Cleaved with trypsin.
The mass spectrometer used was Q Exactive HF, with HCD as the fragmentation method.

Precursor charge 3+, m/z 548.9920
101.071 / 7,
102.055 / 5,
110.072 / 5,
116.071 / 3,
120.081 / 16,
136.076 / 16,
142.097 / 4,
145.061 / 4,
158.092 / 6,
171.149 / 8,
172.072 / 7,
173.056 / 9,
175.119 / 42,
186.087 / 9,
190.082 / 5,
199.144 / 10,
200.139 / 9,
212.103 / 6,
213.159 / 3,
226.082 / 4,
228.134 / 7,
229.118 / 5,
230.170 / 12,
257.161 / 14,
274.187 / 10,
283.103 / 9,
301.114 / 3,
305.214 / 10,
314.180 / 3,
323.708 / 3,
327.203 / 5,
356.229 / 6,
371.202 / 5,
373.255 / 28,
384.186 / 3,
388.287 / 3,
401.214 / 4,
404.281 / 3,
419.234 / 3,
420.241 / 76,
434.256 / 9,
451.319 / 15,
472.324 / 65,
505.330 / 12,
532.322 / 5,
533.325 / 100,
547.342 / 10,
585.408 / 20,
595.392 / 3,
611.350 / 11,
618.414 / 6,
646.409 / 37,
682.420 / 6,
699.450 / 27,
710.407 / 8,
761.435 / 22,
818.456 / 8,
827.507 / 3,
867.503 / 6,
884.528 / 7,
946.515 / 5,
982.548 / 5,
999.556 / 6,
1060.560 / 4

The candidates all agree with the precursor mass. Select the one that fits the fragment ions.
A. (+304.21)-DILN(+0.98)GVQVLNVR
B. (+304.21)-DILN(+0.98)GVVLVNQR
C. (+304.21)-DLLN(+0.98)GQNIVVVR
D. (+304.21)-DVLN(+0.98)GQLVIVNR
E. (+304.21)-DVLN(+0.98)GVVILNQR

The peptide is (+304.21)-DLLN(+0.98)GQNIVVVR (C). Per candidate, the matched b and y ions number 10 for A, 9 for B, 16 for C, 2 for D and 2 for E.

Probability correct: 0.99
Matched peaks:
imm. Q 101.07
int(N(+0.98)G-CO) 145.06
y1-NH3 158.09
int(VV-CO) 171.15
int(N(+0.98)G) 173.06
y1 175.12
int(GQ) 186.09
int(VV) 199.14
int(NI-CO) 200.14
int(IV) 213.16
int(NI) 228.13
int(LN(+0.98)) 229.12
y2-NH3 257.16
y2 274.19
int(N(+0.98)GQ) 301.11
cleaved tag 305.21
int(NIV) 327.20
y3-NH3 356.23
y3 373.26
b1 420.24
y8-NH3^2 434.26
y4 472.32
a2 505.33
b2 533.33
y5 585.41
a3 618.41
b3 646.41
y6-NH3 682.42
y6 699.45
b4 761.44
b5 818.46
y7 827.51
y8-NH3 867.50
y8 884.53
b6 946.52
y9 999.56
b7 1060.56